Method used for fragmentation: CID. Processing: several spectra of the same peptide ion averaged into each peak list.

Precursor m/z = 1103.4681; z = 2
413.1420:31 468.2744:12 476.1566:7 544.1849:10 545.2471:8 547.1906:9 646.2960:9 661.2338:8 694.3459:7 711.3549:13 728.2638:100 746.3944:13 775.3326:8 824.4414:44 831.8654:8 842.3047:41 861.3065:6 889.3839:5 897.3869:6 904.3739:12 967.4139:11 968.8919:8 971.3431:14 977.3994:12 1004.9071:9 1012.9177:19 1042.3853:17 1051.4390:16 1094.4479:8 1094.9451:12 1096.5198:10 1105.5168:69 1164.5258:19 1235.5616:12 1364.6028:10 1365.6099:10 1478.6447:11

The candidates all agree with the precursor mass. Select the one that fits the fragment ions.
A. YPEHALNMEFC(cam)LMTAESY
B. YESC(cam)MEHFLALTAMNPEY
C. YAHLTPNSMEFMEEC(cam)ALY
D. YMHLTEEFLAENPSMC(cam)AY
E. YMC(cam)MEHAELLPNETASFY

Choice D, YMHLTEEFLAENPSMC(cam)AY. Count of matched b and y ions: 2 for A, 1 for B, 2 for C, 19 for D and 1 for E.

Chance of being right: 0.99
Marked peaks: y3 = 413.1420, y4 = 544.1849, y6 = 728.2638, y7 = 842.3047, y8 = 971.3431, y9 = 1042.3853, b4 = 545.2471, b5 = 646.2960, b6 = 775.3326, b7 = 904.3739, b8 = 1051.4390, b9 = 1164.5258, b10 = 1235.5616, b11 = 1364.6028, b12 = 1478.6447, b14++ = 831.8654, b15++ = 897.3869, b16++ = 977.3994, b17++ = 1012.9177, b16-NH3++ = 968.8919, parent-H2O++ = 1094.4479, parent-NH3++ = 1094.9451, internal-PSMC(cam) = 476.1566, internal-PSMC(cam)A = 547.1906, b11 isotope = 1365.6099